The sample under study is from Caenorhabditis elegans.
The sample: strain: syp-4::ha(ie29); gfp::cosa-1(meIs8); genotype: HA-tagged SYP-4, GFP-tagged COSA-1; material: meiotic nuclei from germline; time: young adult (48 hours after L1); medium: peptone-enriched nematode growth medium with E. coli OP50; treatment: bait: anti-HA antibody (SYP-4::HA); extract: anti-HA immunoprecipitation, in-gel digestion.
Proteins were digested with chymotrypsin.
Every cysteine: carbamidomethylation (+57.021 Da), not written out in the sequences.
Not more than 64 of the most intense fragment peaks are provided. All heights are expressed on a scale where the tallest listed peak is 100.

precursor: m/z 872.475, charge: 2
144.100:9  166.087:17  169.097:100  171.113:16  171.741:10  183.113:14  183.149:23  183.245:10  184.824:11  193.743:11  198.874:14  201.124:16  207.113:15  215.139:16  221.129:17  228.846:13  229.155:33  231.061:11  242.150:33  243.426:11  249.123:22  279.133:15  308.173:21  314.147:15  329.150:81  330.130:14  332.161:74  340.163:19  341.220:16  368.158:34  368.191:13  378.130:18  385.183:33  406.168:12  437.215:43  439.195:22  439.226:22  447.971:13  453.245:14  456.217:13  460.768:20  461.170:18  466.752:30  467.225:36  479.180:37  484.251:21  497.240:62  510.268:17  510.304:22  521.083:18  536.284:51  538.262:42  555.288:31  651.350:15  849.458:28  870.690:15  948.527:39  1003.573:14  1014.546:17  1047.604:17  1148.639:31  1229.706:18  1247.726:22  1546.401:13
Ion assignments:
y1	166.087
y2	329.150
y4	497.240
b2	171.113
b3	308.173
b4	437.215
b5	536.284
b8	849.458
b9	948.527
b10	1047.604
b11	1148.639
b12-H2O	1229.706
internal-PAY	332.161
Top candidate: LGHEVKNAVVTVPAYF (0.99)
Mods: none
From protein: Endoplasmic reticulum chaperone BiP homolog (hsp-4, P20163)
Protein positions: 163-178
Measured neutral mass: 1742.935 Da
Order taken from the database: L1-G2, K6-A8, P13-A14